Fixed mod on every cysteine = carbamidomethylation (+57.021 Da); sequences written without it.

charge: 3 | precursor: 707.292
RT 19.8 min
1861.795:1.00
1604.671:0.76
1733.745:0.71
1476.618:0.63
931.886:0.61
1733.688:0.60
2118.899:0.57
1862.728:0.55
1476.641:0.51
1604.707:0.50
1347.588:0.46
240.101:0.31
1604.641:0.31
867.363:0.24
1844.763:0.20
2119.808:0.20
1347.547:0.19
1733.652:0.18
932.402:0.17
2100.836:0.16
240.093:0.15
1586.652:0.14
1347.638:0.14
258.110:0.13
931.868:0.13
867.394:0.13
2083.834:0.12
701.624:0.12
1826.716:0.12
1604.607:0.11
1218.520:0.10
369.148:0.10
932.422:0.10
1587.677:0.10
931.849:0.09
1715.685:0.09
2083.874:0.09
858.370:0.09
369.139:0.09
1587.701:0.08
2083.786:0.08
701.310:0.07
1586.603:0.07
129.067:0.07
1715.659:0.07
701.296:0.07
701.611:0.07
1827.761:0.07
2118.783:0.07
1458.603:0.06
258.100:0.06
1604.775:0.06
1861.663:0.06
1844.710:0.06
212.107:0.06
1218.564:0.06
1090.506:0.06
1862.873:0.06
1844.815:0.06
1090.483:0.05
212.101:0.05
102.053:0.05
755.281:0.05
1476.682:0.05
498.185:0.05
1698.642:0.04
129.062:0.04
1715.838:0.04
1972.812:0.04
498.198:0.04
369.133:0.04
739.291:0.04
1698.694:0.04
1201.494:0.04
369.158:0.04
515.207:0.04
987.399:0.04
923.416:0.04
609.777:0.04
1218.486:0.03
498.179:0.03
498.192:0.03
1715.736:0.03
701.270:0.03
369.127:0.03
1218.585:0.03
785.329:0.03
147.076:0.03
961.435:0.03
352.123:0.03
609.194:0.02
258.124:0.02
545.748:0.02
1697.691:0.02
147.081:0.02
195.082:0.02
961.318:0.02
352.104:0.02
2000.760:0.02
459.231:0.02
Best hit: EQEEQEEQEEQEDERR
Match confidence: firm, 99%
Modified residues: none
Molecular formula: C81H126N26O41
Calculated monoisotopic mass: 2118.8574 Da
Intensity explained: 43%
Order taken from the database: E1-Q2, E10-R16
Assigned peaks:
102.053	a1
240.101	b2-H2O
258.110	b2
369.139	b3-H2O
498.185	b4-H2O
515.207	internal QEEQ
545.748	y8(2+)
609.777	y9(2+)
701.296	precursor-H2O(3+)
701.624	precursor-NH3(3+)
755.281	b6-H2O
858.370	y13-H2O(2+)
867.363	y13(2+)
931.886	y14(2+)
961.435	y7
987.399	y15-NH3(2+)
1090.483	y8
1201.494	y9-NH3
1218.520	y9
1347.588	y10
1458.603	y11-H2O
1476.618	y11
1586.652	y12-H2O
1587.677	y12-NH3
1604.671	y12
1715.685	y13-H2O
1733.745	y13
1844.763	y14-H2O
1862.728	y14
1972.812	y15-H2O

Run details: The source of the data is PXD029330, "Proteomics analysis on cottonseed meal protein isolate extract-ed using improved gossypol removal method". Source organism: Gossypium hirsutum. The study developed an alkaline extraction with an acidified ethanol gossypol-removal step to make a cottonseed meal protein isolate fit for human food. Label-free shotgun proteomics compared the isolate before and after gossypol removal, with three biological replicates each. Digestibility fractions from an in vitro pepsin and trypsin/chymotrypsin assay were also profiled. Conditions of this sample: material: cottonseed meal protein isolate; treatment: gossypol removal (phosphoric acid in ethanol). For digestion, trypsin was used. Tandem mass spectra were obtained on TripleTOF 6600.